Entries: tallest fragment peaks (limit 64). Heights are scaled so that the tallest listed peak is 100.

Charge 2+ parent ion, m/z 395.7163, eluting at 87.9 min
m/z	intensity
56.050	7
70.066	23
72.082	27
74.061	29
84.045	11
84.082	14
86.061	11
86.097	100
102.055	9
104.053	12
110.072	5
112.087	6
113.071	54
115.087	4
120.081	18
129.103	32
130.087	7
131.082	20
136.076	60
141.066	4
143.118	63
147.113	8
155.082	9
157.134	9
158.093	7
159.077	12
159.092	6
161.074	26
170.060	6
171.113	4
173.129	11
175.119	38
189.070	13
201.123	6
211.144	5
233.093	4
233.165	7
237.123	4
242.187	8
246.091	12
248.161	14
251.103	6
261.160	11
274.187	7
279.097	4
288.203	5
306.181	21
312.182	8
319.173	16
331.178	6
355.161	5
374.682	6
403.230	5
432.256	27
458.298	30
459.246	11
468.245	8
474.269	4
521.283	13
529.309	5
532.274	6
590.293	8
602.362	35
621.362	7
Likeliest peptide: GMGLISGR (0.95)
Modified residues: none; Calculated mass: 789.4167 Da; Mass error: +1.7 ppm; Intensity explained: 30%; Neutral mass: 789.418 Da
Peaks accounted for: 86.10 = imm L/I | 104.05 = imm M | 112.09 = imm R-NH3 | 158.09 = y1-NH3 | 161.07 = a2 | 175.12 = y1 | 189.07 = b2 | 246.09 = b3 | 319.17 = y3 | 432.26 = y4 | 602.36 = y6

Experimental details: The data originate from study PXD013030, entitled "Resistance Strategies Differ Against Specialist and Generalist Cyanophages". Sample conditions: organism: Synechococcus; treatment: cyanophage infection. Digestion: trypsin. Acquisition: HCD on Q Exactive.